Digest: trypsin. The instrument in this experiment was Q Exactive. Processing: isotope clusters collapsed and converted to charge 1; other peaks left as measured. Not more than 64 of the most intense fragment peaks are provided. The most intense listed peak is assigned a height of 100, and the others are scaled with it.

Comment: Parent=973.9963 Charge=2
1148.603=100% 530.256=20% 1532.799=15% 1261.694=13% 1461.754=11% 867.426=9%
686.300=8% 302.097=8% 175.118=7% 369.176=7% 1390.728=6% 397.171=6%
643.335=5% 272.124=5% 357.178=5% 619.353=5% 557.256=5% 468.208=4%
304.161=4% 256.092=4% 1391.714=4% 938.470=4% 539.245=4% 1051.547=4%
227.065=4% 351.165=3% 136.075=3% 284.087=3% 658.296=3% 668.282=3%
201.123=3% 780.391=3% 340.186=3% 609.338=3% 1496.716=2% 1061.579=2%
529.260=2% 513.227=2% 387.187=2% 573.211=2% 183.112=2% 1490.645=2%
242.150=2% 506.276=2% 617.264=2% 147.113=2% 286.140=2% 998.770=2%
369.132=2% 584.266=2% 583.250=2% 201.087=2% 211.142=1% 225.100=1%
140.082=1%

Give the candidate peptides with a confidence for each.
* EDGIAAEIPLASHIPEER: almost certain, 99%

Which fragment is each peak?
y1 (175.118), int(AE) (201.087), int(IP) (211.142), int(SH) (225.100), b2-18 (227.065), int(GIA) (242.150), int(AAE) (272.124), b3-18 (284.087), int(DGI) (286.140), b3 (302.097), y2 (304.161), int(EIP) (340.186), int(DGIA) (357.178), b4-18 (397.171), b5-18 (468.208), y4-17 (513.227), a6 (529.260), y4 (530.256), b6-18 (539.245), b6 (557.256), int(PLASHI) (619.353), y5 (643.335), b7-18 (668.282), b7 (686.300), y6 (780.391), y7 (867.426), y8 (938.470), y9 (1051.547), y10 (1148.603), y11 (1261.694), y12 (1390.728), y13 (1461.754), y14 (1532.799)